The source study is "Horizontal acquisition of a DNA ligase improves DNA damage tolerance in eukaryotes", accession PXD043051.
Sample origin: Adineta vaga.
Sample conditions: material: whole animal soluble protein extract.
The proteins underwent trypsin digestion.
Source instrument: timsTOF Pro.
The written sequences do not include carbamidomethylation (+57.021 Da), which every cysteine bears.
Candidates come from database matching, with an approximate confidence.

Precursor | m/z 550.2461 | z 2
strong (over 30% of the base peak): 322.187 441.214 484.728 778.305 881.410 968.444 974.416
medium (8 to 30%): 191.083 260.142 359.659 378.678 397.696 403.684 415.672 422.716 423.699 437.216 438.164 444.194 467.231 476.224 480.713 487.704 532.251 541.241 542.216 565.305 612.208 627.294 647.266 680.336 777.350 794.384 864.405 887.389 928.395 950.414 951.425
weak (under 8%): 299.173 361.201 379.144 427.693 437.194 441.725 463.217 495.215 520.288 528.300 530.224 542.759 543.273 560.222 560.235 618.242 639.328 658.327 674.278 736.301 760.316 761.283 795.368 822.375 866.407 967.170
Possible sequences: {"MSSNDKDFR": "near certain, 99%"}
Modifications: none
Formula: C44H70N14O17S
Theoretical neutral mass: 1098.4764 Da
Precursor error: +1.1 ppm
Bonds covered: 7 of 8
Measured neutral mass: 1098.478 Da
Residues whose order the peaks leave open: F8-R9
Assignments: y2 at 322.187, y3 at 437.216, y4 at 565.305, y5 at 680.336, y6 at 794.384, y6^2 at 397.696, y7 at 881.410, y7^2 at 441.214, y8 at 968.444, y8^2 at 484.728, b7 at 778.305, y6-NH3 at 777.350, y8-NH3 at 951.425, b7-NH3 at 761.283, a2 at 191.083, precursor-H2O^2 at 541.241